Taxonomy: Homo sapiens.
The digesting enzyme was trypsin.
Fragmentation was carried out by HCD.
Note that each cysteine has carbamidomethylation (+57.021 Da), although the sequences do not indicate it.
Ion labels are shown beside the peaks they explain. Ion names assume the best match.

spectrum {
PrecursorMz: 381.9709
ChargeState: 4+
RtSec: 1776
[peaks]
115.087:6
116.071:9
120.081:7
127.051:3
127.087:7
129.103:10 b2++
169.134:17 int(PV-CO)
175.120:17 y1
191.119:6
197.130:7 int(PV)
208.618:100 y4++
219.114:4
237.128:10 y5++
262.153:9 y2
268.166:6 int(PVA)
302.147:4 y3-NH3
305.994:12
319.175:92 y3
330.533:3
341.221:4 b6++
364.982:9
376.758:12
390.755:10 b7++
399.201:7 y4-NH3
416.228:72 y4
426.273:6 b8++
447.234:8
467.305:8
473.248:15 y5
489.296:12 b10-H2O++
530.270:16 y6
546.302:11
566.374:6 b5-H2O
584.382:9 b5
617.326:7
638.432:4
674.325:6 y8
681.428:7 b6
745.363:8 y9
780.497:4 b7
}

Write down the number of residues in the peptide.
A total of 16 residues.

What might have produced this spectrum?
KKLVDPVAGSGGPGSR
Assignment confidence: 99%

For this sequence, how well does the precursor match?
The theoretical m/z is 381.9678, which gives an error of +8.2 ppm.